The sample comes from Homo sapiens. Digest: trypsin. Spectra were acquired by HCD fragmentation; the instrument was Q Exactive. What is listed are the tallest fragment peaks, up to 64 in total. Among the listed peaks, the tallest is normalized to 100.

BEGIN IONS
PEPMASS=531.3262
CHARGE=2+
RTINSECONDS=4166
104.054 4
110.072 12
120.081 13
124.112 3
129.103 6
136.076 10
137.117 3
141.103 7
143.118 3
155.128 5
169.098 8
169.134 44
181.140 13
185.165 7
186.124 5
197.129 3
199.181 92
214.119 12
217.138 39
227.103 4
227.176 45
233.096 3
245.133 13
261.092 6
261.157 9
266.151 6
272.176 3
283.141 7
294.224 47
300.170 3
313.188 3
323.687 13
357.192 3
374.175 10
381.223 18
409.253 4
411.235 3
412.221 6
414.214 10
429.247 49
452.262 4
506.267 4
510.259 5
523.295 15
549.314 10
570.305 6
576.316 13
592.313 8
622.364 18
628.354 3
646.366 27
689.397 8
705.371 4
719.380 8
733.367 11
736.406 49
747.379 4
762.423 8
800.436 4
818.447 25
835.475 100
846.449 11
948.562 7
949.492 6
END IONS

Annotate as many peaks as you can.
181.14: y1 +R[Label:13C(6)], 294.22: y2 +L, 409.25: y3 +D, 523.30: y4 +N, 622.36: y5 +V, 736.41: y6 +N, 835.48: y7 +V, 948.56: y8 +I, 227.18: b2 +LI, 506.27: y4-NH3, 719.38: y6-NH3, 818.45: y7-NH3, 199.18: a2, 186.12: int VN-CO, 214.12: int VN, 313.19: int VNV

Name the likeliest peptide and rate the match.
LIVNVNDLR[Label:13C(6)]
Posterior probability: 99%
Also possible: none close

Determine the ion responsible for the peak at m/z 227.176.
mz=227.176; ion=b2; description=the first 2 residues (LI), charge 1+